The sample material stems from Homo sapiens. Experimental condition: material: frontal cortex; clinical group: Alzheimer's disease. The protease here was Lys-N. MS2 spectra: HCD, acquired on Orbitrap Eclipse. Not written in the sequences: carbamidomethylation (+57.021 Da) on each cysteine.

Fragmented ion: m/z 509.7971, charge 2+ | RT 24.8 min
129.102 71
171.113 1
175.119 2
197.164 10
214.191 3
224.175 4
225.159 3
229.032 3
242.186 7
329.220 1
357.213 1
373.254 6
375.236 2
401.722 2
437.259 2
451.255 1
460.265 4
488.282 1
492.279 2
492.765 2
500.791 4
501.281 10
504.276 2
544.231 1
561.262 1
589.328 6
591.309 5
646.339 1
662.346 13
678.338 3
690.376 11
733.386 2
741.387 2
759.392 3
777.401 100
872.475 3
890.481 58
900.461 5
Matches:
  KLSTTDRVV (prob. 99%)
Mass error: -2.2 ppm; Share of listed intensity explained: 63%; Bonds covered: 8 of 8; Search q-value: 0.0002; From protein: Protein phosphatase 3 catalytic subunit alpha (PPP3CA, Q08209); Species: Homo sapiens; Measured neutral mass: 1017.580 Da
Fragment assignments:
- 777.401: y7
- 890.481: y8
- 690.376: y6
- 501.281: precursor-NH3 2+
- 242.186: b2
- 373.254: y3
- 589.328: y5
- 224.175: b2-H2O
- 500.791: precursor-H2O 2+
- 225.159: b2-NH3
- 759.392: y7-H2O
- 872.475: y8-H2O
- 214.191: a2
- 401.722: b7 2+
- 488.282: y4
- 646.339: b6
- 451.255: b8 2+
- 329.220: b3